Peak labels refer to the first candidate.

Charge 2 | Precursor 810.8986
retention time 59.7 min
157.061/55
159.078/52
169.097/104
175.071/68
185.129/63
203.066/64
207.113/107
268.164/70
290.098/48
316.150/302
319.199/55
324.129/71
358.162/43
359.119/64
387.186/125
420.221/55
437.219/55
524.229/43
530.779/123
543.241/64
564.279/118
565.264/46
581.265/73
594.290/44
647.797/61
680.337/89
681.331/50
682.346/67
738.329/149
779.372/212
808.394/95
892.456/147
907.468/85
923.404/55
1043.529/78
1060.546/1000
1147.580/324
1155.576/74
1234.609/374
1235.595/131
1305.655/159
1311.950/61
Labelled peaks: y3 at 319.199; y5 at 564.279; y7 at 779.372; y8 at 892.456; y10 at 1060.546; y10^2 at 530.779; y11 at 1147.580; y12 at 1234.609; y13 at 1305.655; b2 at 203.066; b3 at 316.150; b4 at 387.186; y10-NH3 at 1043.529; b6-H2O at 543.241; a2 at 175.071; internal AS at 159.078; internal PA at 169.097; internal IA at 185.129
Sequences that fit:
- SDIASSPALSQMNTAK 99%
Chemical formula: C66H113N19O26S
Calculated monoisotopic mass: 1619.7825 Da
Mass error: +0.1 ppm
Bond coverage: 9 of 15
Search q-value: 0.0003
From protein: Catalase (RvY_15726-1, A0A1D1VXF6)
Position in protein: 568-583
Precursor neutral mass: 1619.783 Da
Order taken from the database: S1-D2, P7-A8, S10-Q11, M12-N13, T14-K16

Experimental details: Species in the dataset: Ramazzottius varieornatus and Hypsibius exemplaris. Proteins were proteolysed with trypsin. Instrument: Orbitrap Exploris 480, HCD.